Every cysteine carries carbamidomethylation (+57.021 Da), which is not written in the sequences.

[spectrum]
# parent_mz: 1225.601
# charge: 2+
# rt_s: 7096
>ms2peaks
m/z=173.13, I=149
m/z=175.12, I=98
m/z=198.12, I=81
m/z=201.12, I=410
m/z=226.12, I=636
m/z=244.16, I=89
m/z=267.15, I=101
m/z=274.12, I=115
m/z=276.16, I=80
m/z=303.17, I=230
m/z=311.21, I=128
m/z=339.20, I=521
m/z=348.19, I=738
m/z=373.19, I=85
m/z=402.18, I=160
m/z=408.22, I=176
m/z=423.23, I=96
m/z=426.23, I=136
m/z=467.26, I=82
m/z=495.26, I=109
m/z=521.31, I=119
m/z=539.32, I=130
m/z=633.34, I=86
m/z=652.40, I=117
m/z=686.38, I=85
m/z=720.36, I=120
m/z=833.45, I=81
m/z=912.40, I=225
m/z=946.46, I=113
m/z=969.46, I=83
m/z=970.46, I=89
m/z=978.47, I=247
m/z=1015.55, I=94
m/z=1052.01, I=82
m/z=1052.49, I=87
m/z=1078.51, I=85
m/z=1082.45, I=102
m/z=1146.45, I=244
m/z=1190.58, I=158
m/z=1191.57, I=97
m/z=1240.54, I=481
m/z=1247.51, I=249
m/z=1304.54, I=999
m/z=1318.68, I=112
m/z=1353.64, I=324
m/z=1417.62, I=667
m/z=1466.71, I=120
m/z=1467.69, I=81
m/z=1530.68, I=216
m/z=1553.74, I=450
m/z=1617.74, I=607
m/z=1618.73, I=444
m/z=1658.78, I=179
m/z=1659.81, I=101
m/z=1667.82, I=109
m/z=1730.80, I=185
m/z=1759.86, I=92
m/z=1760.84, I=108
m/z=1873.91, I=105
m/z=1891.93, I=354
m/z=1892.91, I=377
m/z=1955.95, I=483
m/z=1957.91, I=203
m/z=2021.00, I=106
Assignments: [(175.12, "y1"), (276.16, "y2"), (423.23, "y3"), (912.40, "y8"), (1146.45, "y10"), (1247.51, "y11"), (1304.54, "y12"), (1417.62, "y13"), (1530.68, "y14"), (1617.74, "y15"), (1730.80, "y16"), (1955.95, "y18"), (978.47, "y18^2"), (1052.01, "y19^2"), (201.12, "b2"), (348.19, "b3"), (495.26, "b4"), (720.36, "b6"), (833.45, "b7"), (1240.54, "y12-CH4SO"), (1466.71, "y14-CH4SO"), (1553.74, "y15-CH4SO"), (1891.93, "y18-CH4SO"), (946.46, "y18-CH4SO^2"), (969.46, "y18-H2O^2"), (1015.55, "b9-H2O"), (173.13, "a2"), (467.26, "a4"), (198.12, "int. PQ-CO"), (226.12, "int. PQ"), (339.20, "int. PQI"), (373.19, "int. FPQ"), (426.23, "int. PQIS"), (539.32, "int. PQISI"), (652.40, "int. PQISIL")]
Proposed peptide: SLFFPQISILGTSM(ox)GSSEEFTR (prob. 99%)
Modified residues: oxidation on M14 | Calculated monoisotopic mass: 2449.1835 Da | Matched intensity: 69% | Backbone bonds with an ion: 14 of 21 | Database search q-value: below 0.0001 | Protein: Oxidoreductase (BATR1942_07305, A0ABN3Z8R7) | Species: Bacillus atrophaeus

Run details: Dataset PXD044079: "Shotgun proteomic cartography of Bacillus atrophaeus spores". Biological source: Bacillus atrophaeus ATCC 9372. The sample: strain: ATCC 9372; material: spores; extract: SDS-PAGE single band, trypsin digest. Cleavage enzyme: trypsin. What were the spectra measured on? Q Exactive HF.